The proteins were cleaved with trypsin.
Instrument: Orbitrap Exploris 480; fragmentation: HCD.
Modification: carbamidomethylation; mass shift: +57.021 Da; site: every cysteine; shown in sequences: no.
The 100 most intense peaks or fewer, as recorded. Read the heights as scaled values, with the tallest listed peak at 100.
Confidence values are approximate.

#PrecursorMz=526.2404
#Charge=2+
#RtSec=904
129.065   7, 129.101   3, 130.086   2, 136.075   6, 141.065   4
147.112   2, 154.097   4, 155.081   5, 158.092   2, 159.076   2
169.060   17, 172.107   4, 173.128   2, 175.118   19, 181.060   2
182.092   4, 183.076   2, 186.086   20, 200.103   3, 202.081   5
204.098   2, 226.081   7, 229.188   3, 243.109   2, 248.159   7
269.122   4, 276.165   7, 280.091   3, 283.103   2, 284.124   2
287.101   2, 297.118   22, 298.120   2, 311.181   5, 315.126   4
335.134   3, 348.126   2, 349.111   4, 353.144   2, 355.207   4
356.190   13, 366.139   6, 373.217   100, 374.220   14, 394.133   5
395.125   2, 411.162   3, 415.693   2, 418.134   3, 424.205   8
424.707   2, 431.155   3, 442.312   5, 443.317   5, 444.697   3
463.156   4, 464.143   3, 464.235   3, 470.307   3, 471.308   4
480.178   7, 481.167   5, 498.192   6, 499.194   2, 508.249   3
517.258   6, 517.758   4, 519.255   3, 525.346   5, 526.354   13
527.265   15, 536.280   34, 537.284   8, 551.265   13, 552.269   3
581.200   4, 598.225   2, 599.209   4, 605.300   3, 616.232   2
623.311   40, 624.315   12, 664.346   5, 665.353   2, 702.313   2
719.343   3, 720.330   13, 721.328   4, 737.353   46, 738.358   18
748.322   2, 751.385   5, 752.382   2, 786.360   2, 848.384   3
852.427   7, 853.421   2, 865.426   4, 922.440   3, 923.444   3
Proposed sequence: EGQNSYPTR
P(correct): 99%
Calculated monoisotopic mass: 1050.4730 Da | Error: -6.5 ppm | Intensity explained: 63% | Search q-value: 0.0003 | Measured neutral mass: 1050.466 Da
Explained peaks:
136.08,immonium Y
158.09,y1-NH3+
159.08,a2+
169.06,b2-H2O+
175.12,y1+
186.09,internal GQ
202.08,internal NS
243.11,internal QN
276.17,y2+
297.12,b3-H2O+
298.12,b3-H2O+ 13C
315.13,b3+
355.21,y3-H2O+
356.19,y3-NH3+
373.22,y3+
374.22,y3+ 13C
411.16,b4-H2O+
424.21,y7-H2O++
424.71,y7-H2O++ 13C
498.19,b5-H2O+
499.19,b5-H2O+ 13C
519.26,y4-NH3+
536.28,y4+
537.28,y4+ 13C
605.30,y5-H2O+
623.31,y5+
624.32,y5+ 13C
719.34,y6-H2O+
720.33,y6-NH3+
721.33,y6-NH3+ 13C
737.35,y6+
738.36,y6+ 13C
848.38,y7-NH3+
922.44,y8+
923.44,y8+ 13C